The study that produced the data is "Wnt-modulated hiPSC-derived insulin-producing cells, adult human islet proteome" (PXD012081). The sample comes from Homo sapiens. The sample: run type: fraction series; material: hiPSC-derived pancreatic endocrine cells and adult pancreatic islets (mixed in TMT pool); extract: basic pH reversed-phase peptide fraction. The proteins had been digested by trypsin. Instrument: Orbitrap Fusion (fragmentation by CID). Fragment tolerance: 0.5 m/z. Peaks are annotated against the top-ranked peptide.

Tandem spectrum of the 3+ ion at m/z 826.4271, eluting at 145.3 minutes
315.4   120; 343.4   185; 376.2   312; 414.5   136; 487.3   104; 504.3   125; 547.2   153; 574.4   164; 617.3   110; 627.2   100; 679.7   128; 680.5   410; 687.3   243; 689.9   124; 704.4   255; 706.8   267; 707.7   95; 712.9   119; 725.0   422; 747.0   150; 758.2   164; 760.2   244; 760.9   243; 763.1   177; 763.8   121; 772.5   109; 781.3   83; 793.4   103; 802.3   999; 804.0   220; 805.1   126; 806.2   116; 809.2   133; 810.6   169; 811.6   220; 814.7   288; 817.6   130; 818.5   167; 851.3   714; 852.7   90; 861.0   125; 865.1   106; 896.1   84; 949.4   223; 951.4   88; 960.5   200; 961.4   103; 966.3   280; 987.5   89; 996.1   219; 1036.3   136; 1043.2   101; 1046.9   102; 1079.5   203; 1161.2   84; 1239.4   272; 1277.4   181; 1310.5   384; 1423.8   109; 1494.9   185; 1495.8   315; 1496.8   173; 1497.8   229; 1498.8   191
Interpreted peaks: y1 +K[+229.1629] (376.2), y3 +GN (547.2), y11^2+ (747.0), y14^2+ +AVQ (896.1), y15^2+ +E (960.5), y16^2+ +A (996.1), y17^2+ +T (1046.9), b5 (487.3), b7 +AE (687.3), b8 +A (758.2), b15^2+ (772.5), b18^2+ +INC[+57.0215] (966.3)
Possible sequences:
1. [+42.0106]-TANGTAEAVQIQFGLINC[+57.0215]GNK[+229.1629] [99%]
Modified residues: acetylation on the N-terminus, carbamidomethylation on C18 and a TMT 6/10/11-plex tag on K21; Formula: C103[13C]4H174N29[15N]O35S; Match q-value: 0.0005; Protein: Fascin (FSCN1, Q16658); Residues the ladder does not order: T1-G4, V9-Q10, I11-L15, I16-C18, G19-N20